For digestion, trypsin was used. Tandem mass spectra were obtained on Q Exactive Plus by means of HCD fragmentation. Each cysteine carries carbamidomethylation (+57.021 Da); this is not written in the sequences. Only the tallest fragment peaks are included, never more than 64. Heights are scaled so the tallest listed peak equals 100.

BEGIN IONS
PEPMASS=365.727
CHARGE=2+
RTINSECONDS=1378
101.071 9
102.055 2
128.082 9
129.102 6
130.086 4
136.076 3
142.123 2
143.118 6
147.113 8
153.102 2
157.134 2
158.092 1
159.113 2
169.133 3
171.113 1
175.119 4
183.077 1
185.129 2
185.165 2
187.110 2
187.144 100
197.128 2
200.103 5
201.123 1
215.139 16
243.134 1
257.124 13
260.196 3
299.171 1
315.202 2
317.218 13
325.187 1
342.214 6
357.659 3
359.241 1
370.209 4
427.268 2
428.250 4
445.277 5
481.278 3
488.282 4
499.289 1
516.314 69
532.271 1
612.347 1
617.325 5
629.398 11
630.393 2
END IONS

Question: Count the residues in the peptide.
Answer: 7 amino acid residues.

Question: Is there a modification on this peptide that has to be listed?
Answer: The answer is no.

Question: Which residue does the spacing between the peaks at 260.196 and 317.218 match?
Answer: It works out to 57.022, which fits glycine (G) (residue mass 57.021).

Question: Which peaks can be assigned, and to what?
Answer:
m/z 147.113: y1+ +K
m/z 260.196: y2+ +L
m/z 317.218: y3+ +G
m/z 445.277: y4+ +Q
m/z 516.314: y5+ +A
m/z 629.398: y6+ +L
m/z 315.202: y6++
m/z 215.139: b2+ +TL
m/z 129.102: y1-H2O+
m/z 130.086: y1-NH3+
m/z 427.268: y4-H2O+
m/z 428.250: y4-NH3+
m/z 499.289: y5-NH3+
m/z 197.128: b2-H2O+
m/z 187.144: a2+
m/z 143.118: int GL-CO
m/z 157.134: int LA-CO
m/z 171.113: int GL
m/z 185.129: int LA
m/z 200.103: int AQ
m/z 257.124: int AQG
m/z 299.171: int QGL
m/z 370.209: int LAQG
m/z 101.071: immonium Q

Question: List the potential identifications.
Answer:
1. TLAQGLK (0.99)

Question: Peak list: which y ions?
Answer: y1, y2, y3, y4, y5 and y6.

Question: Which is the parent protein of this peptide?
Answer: plastoquinol--plastocyanin reductase (AXG93_3384s1660, A0A176WH77), residues 128 to 134.

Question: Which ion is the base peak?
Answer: m/z 187.144 is assigned as a2+, that is, the first 2 residues (TL), charge 1+, minus CO.

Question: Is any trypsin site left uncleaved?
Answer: Missed cleavages: none.